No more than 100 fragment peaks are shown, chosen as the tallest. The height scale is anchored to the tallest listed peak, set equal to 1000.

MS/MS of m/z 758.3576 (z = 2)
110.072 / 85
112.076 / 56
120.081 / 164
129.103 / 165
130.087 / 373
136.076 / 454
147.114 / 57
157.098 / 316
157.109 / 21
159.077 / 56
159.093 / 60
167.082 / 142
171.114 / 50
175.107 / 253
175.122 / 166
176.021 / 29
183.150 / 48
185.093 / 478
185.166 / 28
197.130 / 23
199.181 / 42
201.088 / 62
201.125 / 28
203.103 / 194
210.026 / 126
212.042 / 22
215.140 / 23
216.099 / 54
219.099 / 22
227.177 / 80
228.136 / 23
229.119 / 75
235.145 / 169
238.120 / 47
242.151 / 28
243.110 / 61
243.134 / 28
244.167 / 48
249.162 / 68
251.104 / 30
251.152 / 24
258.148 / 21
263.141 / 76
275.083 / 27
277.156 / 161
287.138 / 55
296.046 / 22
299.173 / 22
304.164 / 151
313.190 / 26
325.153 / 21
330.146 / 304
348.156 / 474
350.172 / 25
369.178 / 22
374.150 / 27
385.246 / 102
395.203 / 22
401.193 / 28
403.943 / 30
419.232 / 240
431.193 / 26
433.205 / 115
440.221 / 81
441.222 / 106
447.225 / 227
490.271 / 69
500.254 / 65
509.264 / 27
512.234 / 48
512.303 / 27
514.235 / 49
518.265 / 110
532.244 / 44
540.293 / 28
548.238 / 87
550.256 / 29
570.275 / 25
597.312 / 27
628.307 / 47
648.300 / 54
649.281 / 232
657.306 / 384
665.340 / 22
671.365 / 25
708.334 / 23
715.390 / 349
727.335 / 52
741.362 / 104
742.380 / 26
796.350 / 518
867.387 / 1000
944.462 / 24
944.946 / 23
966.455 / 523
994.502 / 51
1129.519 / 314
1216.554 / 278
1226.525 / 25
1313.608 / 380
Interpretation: TTPSYVAFTDEER
Probability correct: 0.99
Formula: C66H98N16O25
Calculated mass: 1514.6889 Da
Mass error: +7.7 ppm
Annotation: 120.081 imm F; 136.076 imm Y; 157.109 y1-H2O; 171.114 VA internal; 175.107 a2; 175.122 y1; 185.093 b2-H2O; 203.103 b2; 235.145 YV-CO internal; 251.104 SY internal; 263.141 YV internal; 287.138 y2-NH3; 304.164 y2; 330.146 PSY-H2O internal; 348.156 PSY internal; 350.172 SYV internal; 369.178 b4-H2O; 419.232 VAFT internal; 433.205 y3; 447.225 PSYV internal; 518.265 PSYVA internal; 532.244 b5-H2O; 548.238 y4; 550.256 b5; 648.300 y11-H2O++; 649.281 y5; 657.306 y11++; 796.350 y6; 867.387 y7; 966.455 y8; 1129.519 y9; 1216.554 y10; 1313.608 y11

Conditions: Organism(s): Nematostella vectensis. The sample: material: whole polyps (3 females pooled); strain: North Carolina population; treatment: control (20 °C, normal conditions). Enzymatic digestion was performed using trypsin. MS/MS on Q Exactive, fragmentation by HCD.